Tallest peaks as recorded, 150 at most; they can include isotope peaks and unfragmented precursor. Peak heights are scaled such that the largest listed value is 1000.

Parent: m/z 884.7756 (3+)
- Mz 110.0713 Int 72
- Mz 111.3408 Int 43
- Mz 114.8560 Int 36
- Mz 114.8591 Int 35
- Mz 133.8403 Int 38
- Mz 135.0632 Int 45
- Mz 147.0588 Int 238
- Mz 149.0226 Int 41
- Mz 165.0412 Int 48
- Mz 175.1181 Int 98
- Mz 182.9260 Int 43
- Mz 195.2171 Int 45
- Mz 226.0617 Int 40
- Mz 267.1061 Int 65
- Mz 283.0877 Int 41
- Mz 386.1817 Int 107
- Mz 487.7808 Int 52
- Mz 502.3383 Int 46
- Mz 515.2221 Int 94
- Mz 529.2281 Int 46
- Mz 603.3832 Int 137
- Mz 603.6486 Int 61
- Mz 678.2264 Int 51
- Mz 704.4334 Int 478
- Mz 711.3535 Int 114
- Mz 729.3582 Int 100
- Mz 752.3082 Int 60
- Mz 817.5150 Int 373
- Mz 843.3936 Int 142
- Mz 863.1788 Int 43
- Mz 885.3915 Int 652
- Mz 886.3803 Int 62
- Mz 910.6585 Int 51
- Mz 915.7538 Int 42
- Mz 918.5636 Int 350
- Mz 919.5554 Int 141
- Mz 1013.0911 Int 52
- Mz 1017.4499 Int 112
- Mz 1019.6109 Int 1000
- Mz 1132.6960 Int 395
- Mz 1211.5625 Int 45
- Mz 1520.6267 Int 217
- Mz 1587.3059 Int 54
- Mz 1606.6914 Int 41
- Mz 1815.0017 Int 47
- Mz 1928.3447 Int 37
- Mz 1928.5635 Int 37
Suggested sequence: TFHETLNC(+71.04)C(+71.04)GSNALTTLTTTILR
P(correct): 0.99
Modifications: propionamide on C8 and propionamide on C9
Matched intensity: 63%
Backbone bonds with an ion: 13 of 22
Protein: CD81 antigen (Cd81, P35762)
Location: 149-171
Fragment annotation: H immonium 110.0713 | y1+ 175.1181 | b3+ 386.1817 | y4+ 502.3383 | b4+ 515.2221 | y5+ 603.3832 | y6+ 704.4334 | b6-H2O+ 711.3535 | b6+ 729.3582 | b13-NH3++ 752.3082 | y7+ 817.5150 | b7+ 843.3936 | y8+ 918.5636 | b8+ 1017.4499 | y9+ 1019.6109 | y10+ 1132.6960 | b13+ 1520.6267

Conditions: This sample is of Mus musculus origin. The study asks how loss of fatty acid 2-hydroxylase (FA2H), the cause of spastic paraplegia 35, changes the protein make-up of central nervous system myelin. Brain myelin from wild-type and FA2H knockout mice aged 6, 13 and 17 months was compared by TMT-labelled quantitative proteomics. Sample details: material: brain myelin; mixed conditions: wild type and FA2H knockout at 6, 13 and 17 months. The protease used was trypsin. Instrument used: LTQ Orbitrap Velos. Fragment peaks have been charge-reduced to 1+ wherever their charge could be determined.